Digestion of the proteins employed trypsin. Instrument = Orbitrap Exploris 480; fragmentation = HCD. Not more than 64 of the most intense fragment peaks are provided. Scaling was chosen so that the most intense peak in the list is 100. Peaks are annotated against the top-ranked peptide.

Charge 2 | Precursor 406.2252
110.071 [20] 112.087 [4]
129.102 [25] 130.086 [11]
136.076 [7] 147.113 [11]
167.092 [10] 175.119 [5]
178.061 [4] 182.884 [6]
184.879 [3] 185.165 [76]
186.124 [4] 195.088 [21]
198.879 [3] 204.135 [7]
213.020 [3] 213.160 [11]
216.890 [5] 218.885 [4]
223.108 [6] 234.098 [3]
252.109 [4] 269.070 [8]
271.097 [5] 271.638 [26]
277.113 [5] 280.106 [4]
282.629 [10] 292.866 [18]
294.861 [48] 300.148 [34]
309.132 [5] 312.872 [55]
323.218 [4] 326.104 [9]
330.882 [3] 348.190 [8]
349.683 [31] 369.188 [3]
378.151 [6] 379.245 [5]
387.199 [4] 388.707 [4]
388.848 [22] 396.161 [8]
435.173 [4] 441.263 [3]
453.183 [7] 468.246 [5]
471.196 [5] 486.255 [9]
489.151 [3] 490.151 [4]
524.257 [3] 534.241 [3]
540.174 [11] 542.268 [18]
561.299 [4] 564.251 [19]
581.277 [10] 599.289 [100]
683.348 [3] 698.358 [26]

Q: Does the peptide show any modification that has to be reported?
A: No reportable modification.

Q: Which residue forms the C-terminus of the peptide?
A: It is lysine (K).

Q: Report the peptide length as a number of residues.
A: It has 9 residues.

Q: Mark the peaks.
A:
m/z 599.289: y7+
m/z 185.165: a2+
m/z 300.148: y7++
m/z 349.683: y8++
m/z 698.358: y8+
m/z 271.638: y6++
m/z 129.102: y1-H2O+
m/z 195.088: int(GH)
m/z 110.071: imm H
m/z 542.268: y6+
m/z 147.113: y1+
m/z 213.160: b2+
m/z 130.086: y1-NH3+
m/z 167.092: int(GH-CO)
m/z 581.277: y7-H2O+
m/z 348.190: y4+
m/z 204.135: y2+
m/z 309.132: int(GHGG)
m/z 186.124: y2-H2O+
m/z 252.109: int(GHG)
m/z 387.199: y5-H2O+
m/z 524.257: y6-H2O+

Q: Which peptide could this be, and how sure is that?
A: LVGHGGSGK
Confidence: very high
Competing matches: none found

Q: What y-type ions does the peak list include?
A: y1, y2, y4, y6, y7 and y8.

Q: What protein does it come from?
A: Elongation factor G (GQ588_08695, A0A857DHC2), residues 14 to 22.

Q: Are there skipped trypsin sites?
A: None were missed.